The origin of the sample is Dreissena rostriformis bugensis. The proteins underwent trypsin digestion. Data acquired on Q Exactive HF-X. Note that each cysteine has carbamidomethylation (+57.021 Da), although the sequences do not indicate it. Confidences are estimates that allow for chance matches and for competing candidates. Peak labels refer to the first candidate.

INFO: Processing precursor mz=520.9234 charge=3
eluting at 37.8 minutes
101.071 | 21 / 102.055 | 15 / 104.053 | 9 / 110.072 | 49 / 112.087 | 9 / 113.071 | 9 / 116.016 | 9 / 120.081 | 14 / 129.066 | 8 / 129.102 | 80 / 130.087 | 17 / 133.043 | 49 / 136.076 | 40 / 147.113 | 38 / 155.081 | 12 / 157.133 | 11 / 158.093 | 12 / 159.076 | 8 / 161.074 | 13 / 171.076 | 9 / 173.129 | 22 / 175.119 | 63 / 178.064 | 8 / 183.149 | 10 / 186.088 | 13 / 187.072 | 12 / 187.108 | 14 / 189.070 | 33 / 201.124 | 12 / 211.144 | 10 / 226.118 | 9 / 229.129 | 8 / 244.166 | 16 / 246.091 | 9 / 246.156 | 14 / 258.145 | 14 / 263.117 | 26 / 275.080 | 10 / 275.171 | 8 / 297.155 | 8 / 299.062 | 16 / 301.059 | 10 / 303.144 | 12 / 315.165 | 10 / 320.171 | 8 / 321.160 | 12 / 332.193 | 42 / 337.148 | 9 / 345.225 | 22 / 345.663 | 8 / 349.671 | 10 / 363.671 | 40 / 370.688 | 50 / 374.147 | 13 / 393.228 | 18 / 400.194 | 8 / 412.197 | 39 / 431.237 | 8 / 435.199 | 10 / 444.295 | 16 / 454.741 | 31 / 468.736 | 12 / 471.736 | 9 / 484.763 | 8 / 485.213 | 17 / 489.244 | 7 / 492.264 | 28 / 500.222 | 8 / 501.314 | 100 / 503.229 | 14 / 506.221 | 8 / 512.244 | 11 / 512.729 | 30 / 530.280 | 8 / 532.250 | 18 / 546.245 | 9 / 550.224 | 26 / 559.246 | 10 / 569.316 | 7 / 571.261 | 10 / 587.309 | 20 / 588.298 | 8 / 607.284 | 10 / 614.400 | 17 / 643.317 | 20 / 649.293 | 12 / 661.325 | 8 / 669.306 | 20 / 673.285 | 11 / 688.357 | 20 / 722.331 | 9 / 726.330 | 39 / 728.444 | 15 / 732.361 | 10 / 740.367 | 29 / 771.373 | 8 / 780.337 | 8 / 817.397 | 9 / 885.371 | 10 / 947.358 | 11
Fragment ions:
| m/z | ion |
|---|---|
| 501.314 | y5 |
| 175.119 | y1 |
| 133.043 | imm(C(cam)) |
| 550.224 | b11-H2O++ |
| 345.225 | y3 |
| 614.400 | y6 |
| 444.295 | y4 |
| 728.444 | y7 |
| 246.156 | y2 |
| 649.293 | b13-H2O++ |
| 158.093 | y1-NH3 |
| 673.285 | b7 |
| 947.358 | b9 |
| 559.246 | b6 |
| 112.087 | imm(R-NH3) |
| 337.148 | b7++ |
| 229.129 | y2-NH3 |
Possible identities:
1. SGDKGNNCNIGVVAR | high
PTMs: only the fixed ones; Calculated monoisotopic mass: 1559.7474 Da; Precursor mass error: +0.6 ppm; Order not fixed by the main ion series: S1-N6
Probable second peptide in the scan: RYDDVMSR/2 at m/z 521.24, with b2 320.171, b3 435.199, y4 492.264, y5 607.284, b6 780.337, y7 885.371